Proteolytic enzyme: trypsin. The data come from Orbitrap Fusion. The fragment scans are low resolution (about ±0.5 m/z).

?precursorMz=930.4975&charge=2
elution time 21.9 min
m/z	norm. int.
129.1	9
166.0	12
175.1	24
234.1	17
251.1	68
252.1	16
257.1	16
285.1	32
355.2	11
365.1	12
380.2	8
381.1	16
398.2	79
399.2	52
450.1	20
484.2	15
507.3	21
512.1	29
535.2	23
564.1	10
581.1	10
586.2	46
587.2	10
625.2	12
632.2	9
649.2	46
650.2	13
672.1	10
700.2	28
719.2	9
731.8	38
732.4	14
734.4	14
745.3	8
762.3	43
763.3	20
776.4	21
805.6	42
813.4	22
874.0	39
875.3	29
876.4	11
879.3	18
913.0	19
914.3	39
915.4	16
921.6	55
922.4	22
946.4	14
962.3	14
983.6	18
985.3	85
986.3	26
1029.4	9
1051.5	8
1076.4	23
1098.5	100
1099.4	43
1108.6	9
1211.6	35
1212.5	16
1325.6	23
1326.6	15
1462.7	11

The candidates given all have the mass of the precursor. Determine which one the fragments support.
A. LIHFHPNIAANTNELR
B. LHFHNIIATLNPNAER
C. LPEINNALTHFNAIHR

Answer: B
Looking at matched b and y ions, we get 5 for A, 21 for B and 3 for C.

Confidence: 99%
Peaks accounted for:
y1: 175.1
b2: 251.1
b3-H2O: 380.2
b3-NH3: 381.1
b3: 398.2
a4: 507.3
b4: 535.2
y5: 586.2
y5 iso1: 587.2
b5-NH3: 632.2
b5: 649.2
b5 iso1: 650.2
y6: 700.2
y13^2: 731.8
a6: 734.4
b6-NH3: 745.3
b6: 762.3
b6 iso1: 763.3
y14^2: 805.6
y7: 813.4
y15^2: 874.0
b7: 875.3
b7 iso1: 876.4
y8: 914.3
y8 iso1: 915.4
prec-H2O^2: 921.6
b8: 946.4
y9: 985.3
y9 iso1: 986.3
b9-H2O: 1029.4
y10: 1098.5
y10 iso1: 1099.4
y11: 1211.6
y11 iso1: 1212.5
y12: 1325.6
y12 iso1: 1326.6
y13: 1462.7